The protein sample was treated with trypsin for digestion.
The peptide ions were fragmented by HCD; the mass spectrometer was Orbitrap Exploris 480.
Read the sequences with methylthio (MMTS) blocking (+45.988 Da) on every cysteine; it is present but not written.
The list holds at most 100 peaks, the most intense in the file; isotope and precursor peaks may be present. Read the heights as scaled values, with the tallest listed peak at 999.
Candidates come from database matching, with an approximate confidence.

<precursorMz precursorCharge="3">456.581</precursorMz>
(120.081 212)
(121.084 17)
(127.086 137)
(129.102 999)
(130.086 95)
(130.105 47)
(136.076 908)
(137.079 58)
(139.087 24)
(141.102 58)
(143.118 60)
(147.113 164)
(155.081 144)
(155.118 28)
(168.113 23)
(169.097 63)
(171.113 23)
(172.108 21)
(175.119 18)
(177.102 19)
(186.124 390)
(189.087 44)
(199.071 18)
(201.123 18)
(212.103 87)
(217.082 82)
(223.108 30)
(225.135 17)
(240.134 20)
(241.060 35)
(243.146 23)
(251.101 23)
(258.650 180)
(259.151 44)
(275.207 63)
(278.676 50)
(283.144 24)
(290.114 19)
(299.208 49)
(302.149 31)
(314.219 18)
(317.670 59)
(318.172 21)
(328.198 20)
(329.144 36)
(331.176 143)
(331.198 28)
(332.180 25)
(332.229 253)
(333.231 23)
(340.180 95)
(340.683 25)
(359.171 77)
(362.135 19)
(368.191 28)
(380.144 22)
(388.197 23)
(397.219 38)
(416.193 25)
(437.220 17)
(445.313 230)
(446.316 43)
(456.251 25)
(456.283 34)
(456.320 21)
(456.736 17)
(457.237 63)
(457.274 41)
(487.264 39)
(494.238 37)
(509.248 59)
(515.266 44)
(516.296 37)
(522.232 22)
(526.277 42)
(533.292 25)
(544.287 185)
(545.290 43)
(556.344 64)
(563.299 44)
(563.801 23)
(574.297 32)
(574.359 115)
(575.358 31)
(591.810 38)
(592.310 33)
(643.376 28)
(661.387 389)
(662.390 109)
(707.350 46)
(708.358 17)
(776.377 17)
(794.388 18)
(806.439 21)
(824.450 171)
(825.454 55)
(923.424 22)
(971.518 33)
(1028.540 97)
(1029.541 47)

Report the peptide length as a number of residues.
It contains 13 residues.

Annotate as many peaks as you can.
120.081 Imm-F
121.084 Imm-F isotope
127.086 int GP-CO
129.102 y1-H2O
130.086 y1-NH3
130.105 y1-H2O isotope
136.076 Imm-Y
137.079 Imm-Y isotope
143.118 int IG-CO
147.113 y1
155.081 int GP
168.113 b2-H2O
169.097 b2-NH3
171.113 int IG
186.124 b2
189.087 int SE-CO
199.071 int SE-H2O
212.103 int GPG
217.082 int SE
223.108 int YS-CO
225.135 b3-H2O
243.146 b3
251.101 int YS
275.207 y2
278.676 y5-H2O(2+)
299.208 int IGK
302.149 int PGF
314.219 y3-H2O
331.198 y6(2+)
332.229 y3
333.231 y3 isotope
359.171 int GPGF
362.135 int YSE-H2O
380.144 int YSE
397.219 b5
445.313 y4
446.316 y4 isotope
516.296 a6
526.277 b6-H2O
544.287 b6
545.290 b6 isotope
556.344 y5-H2O
563.299 y10(2+)
563.801 y10(2+) isotope
574.359 y5
575.358 y5 isotope
591.810 y11(2+)
592.310 y11(2+) isotope
643.376 y6-H2O
661.387 y6
662.390 y6 isotope
707.350 b7
708.358 b7 isotope
776.377 b8-H2O
794.388 b8
806.439 y7-H2O
824.450 y7
825.454 y7 isotope
923.424 b9
971.518 y8
1028.540 y9
1029.541 y9 isotope

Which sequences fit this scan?
GKGPGFYSEIGKK
Probability correct: 0.99

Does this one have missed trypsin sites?
Missed cleavages: 2; C-terminal to K2 and K12.

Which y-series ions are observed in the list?
y1, y2, y3, y4, y5, y6, y7, y8, y9, y10 and y11.

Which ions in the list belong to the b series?
b2, b3, b5, b6, b7, b8 and b9.